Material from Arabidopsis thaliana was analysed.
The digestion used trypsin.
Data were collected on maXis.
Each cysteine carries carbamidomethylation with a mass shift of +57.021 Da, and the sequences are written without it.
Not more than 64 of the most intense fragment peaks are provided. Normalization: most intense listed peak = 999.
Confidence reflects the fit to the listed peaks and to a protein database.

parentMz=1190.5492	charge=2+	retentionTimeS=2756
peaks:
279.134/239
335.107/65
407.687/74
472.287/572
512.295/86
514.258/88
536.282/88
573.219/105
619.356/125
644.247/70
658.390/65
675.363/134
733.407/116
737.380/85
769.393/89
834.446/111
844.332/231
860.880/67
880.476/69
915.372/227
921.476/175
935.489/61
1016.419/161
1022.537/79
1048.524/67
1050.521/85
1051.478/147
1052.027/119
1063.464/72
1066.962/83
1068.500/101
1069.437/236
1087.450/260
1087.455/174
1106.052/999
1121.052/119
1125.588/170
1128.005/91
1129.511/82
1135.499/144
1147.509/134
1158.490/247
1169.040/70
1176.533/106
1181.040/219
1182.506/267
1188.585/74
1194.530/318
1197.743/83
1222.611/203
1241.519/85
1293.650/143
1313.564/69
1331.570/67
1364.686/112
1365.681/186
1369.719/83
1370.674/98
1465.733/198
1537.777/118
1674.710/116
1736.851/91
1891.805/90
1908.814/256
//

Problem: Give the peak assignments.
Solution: 472.287 is y4+, 1908.814 is b19+, 1158.490 is b12+, 1069.437 is b11-H2O+, 844.332 is b8+, 915.372 is b9+, 1222.611 is y11+, 1465.733 is y14+, 1365.681 is y13+ M+1, 1087.455 is b11+, 1016.419 is b10+, 1293.650 is y12+, 619.356 is y5+, 1674.710 is b17+, 1364.686 is y13+, 834.446 is y7+, 573.219 is b5+, 1736.851 is y17+, 1891.805 is b19-NH3+, 1241.519 is b13-H2O+, 1050.521 is y9+, 644.247 is b6+, 1313.564 is b14-NH3+, 935.489 is y8+

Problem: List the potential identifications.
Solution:
- ADEEQAAEATAATADTQSFPSLR - 99%

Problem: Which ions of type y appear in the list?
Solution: y4, y5, y7, y8, y9, y11, y12, y13, y14 and y17.